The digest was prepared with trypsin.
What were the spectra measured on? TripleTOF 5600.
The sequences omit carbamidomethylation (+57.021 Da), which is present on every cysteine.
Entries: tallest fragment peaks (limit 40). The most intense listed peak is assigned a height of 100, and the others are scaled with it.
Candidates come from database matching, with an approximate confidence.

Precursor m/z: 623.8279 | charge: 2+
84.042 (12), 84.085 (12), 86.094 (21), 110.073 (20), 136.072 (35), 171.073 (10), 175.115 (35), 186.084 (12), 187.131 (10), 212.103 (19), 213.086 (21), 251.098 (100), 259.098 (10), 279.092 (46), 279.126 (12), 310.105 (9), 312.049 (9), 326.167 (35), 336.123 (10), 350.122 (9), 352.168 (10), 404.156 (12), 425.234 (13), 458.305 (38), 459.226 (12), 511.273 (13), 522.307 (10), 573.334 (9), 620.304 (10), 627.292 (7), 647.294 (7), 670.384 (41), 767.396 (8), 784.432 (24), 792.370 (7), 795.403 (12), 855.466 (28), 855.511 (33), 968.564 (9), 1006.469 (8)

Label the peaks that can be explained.
458.31 = y4, 573.33 = y5, 670.38 = y6, 784.43 = y7, 855.47 = y8, 968.56 = y9, 767.40 = y7-NH3, 251.10 = a2, 86.09 = immonium L/I

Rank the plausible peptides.
DYIANPDLVAR [0.99]

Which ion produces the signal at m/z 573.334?
For m/z 573.334, the assignment is y5: the last 5 residues (DLVAR), charge 1+.

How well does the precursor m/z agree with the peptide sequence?
That is an error of +4.7 ppm, since the calculated m/z is 623.8250.